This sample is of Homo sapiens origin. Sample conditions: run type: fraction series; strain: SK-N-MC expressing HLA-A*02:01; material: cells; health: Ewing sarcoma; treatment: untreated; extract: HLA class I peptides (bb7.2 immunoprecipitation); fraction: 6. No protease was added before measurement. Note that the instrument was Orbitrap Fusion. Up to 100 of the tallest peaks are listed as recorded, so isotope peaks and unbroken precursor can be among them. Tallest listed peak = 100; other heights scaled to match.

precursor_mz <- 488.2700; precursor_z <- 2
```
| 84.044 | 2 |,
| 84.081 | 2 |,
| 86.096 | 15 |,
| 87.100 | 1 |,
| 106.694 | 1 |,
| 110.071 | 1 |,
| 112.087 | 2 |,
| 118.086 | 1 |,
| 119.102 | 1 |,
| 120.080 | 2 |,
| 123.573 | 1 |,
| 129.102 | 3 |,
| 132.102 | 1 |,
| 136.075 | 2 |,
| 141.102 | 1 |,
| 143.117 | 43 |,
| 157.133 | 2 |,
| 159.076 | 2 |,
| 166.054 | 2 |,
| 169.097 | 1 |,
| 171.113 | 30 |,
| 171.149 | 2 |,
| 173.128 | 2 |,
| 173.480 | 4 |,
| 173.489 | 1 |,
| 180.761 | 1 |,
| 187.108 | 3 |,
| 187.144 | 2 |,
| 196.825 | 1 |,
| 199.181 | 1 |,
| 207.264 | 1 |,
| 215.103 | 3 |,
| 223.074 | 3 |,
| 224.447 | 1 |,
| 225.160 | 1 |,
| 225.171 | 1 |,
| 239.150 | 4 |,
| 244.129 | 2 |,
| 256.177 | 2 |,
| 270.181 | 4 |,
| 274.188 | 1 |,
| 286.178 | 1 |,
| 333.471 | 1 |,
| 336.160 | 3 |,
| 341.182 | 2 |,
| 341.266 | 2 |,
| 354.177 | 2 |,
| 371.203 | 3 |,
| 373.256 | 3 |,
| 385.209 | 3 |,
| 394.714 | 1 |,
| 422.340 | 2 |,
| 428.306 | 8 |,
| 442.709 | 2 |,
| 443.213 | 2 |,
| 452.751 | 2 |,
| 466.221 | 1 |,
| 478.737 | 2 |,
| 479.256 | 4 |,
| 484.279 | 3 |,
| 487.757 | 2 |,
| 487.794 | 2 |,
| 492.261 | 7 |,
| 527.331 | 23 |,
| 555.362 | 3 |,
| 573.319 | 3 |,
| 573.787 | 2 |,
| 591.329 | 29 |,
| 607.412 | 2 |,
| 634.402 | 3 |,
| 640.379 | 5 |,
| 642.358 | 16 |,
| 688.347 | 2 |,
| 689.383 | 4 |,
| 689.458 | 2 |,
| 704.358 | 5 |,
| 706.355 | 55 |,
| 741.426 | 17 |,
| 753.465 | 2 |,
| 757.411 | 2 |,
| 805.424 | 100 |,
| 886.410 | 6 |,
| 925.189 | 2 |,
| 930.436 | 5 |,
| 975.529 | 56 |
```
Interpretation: AVVDVRIGM[+15.9949] (confidence 0.99)
PTMs: oxidation on M9
Molecular formula: C41H74N12O13S
Calculated monoisotopic mass: 974.5219 Da
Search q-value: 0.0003
Protein: Nucleolin (NCL, P19338)
Protein positions: 337-345
Species: Homo sapiens
Order taken from the database: none
Fragment ions: y1 (166.054) | y2 (223.074) | y3 (336.160) | y4 (492.261) | y5 (591.329) | y6 (706.355) | y7 (805.424) | y8 2+ (452.751) | b2 (171.113) | b3 (270.181) | b4 (385.209) | b5 (484.279) | b6 (640.379) | b7 (753.465) | y2-CH4SO (159.076) | y5-CH4SO (527.331) | y6-CH4SO (642.358) | y6-H2O (688.347) | y7-CH4SO (741.426) | a2 (143.117) | precursor (975.529) | internal VD-CO (187.108) | internal VD (215.103) | internal VR (256.177) | internal DVR (371.203) | Imm-L/I (86.096) | Imm-R-NH3 (112.087) | Imm-L/I iso1 (87.100)